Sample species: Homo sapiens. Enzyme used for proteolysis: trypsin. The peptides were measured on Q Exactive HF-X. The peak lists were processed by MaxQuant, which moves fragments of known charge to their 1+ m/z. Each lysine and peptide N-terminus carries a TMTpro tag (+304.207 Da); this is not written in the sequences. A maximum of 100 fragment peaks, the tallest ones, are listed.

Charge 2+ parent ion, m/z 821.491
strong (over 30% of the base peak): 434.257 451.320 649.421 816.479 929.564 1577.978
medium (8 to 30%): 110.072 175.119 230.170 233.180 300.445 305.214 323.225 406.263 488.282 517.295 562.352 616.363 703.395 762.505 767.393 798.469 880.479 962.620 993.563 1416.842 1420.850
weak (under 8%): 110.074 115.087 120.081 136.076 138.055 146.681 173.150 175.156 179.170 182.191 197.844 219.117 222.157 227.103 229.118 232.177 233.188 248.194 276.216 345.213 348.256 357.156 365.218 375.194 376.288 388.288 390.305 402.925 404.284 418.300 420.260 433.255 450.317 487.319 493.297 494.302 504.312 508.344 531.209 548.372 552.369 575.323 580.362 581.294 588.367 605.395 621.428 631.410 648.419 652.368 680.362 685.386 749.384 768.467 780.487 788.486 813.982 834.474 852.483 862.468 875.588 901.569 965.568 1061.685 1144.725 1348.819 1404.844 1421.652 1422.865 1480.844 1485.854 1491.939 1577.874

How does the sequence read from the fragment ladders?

With m/z 821.491 and charge 2+, the precursor has a neutral mass of 1640.967 Da.

Stepping through the y ions from the C-terminus, beginning from water plus a proton (19.018):
y1 451.320: +432.302 = K(+304.21)
y2 552.369: +101.049 = T
y3 649.421: +97.052 = P
y4 762.505: +113.084 = L/I
y5 875.588: +113.083 = L/I
y6 962.620: +87.032 = S
y7 1061.685: +99.065 = V
Interval from the last y ion to the full peptide (MH+): 580.29 = maybe E + M(+15.99), after taking off the terminal +304.21; order not shown

b series from the N-terminal end, starting value H+ (1.007):
b1 434.257: +433.250 = E with the terminal +304.21
b2 581.294: +147.037 = M(+15.99)
b3 680.362: +99.068 = V
b4 767.393: +87.031 = S
b5 880.479: +113.086 = L/I
b6 993.563: +113.084 = L/I
From the final b ion to the whole peptide (MH+ minus water): 630.40 = an unassigned stretch

Peptide: EM(ox)VSLLPTK | calculated mass: 1640.967 Da. Note that the steps do not separate L from I.

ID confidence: secure, 99%
Labelled peaks: 305.214 tag ion; 406.263 a1; 434.257 b1; 451.320 y1; 517.295 b2-CH4SO; 552.369 y2; 581.294 b2; 616.363 b3-CH4SO; 631.410 y3-H2O; 649.421 y3; 652.368 a3; 680.362 b3; 703.395 b4-CH4SO; 749.384 b4-H2O; 762.505 y4; 767.393 b4; 816.479 b5-CH4SO; 852.483 a5; 862.468 b5-H2O; 875.588 y5; 880.479 b5; 929.564 b6-CH4SO; 962.620 y6; 965.568 a6; 993.563 b6; 1061.685 y7; 1144.725 y8-CH4SO